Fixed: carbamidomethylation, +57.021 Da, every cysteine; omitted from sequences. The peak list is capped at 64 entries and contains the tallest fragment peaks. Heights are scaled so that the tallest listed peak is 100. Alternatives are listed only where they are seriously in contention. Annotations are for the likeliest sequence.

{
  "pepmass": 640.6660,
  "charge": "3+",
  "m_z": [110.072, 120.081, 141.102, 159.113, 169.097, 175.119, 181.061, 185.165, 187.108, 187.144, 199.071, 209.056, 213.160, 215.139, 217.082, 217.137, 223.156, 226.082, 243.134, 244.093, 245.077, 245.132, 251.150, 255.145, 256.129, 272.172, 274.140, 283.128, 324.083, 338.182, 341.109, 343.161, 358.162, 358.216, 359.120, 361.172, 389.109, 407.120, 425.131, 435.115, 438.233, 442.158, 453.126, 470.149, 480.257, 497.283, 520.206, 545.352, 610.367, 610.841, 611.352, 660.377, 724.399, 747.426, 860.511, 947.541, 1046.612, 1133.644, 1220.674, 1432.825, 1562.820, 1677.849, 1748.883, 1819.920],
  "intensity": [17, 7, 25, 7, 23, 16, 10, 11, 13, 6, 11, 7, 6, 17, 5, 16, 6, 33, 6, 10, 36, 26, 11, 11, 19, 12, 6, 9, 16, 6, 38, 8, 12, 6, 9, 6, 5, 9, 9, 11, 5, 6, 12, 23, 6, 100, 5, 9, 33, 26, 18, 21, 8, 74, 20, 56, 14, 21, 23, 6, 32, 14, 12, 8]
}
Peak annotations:
497.28	y4
747.43	y6
947.54	y8
341.11	b3-H2O
245.08	DE internal
610.37	y5
226.08	b2-H2O
610.84	y11++
169.10	VS-H2O internal
470.15	b4-H2O
1220.67	y11
660.38	y12++
1133.64	y10
860.51	y7
256.13	VSS-H2O internal
110.07	imm(H)
215.14	EL-CO internal
175.12	y1
1046.61	y9
187.11	VS internal
272.17	y2
358.16	DEL internal
185.17	LV-CO internal
251.15	LH internal
255.15	y2-NH3
244.09	b2
359.12	b3
159.11	VS-CO internal
274.14	VSS internal
338.18	SLH internal
213.16	LV internal
243.13	EL internal
480.26	y4-NH3
1432.83	y13
361.17	SSVS internal
223.16	LH-CO internal
217.08	DE-CO internal
Candidate: ENDELVSSVSLHLPQPR (high, 99%)
Formula: C82H134N24O29
Theoretical neutral mass: 1918.9749 Da
Error: +0.7 ppm
Matched intensity: 71%
Cleavages seen: 14 of 16
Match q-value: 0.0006
From protein: SFRICE_003480 (LOC118275343, A0A2H1V315)
Protein positions: 134-150
Observed mass: 1918.976 Da

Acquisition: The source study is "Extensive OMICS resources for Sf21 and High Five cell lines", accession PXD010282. Species in the dataset: Spodoptera frugiperda and Trichoplusia ni. Sample details: strain: Sf21; material: cells; extract: tryptic peptides, high pH reversed-phase prefractionated; method: MaxQuant Andromeda peak list, HCD FTMS. The digest was prepared with trypsin. The software merged each recognised isotope cluster into one peak at charge 1.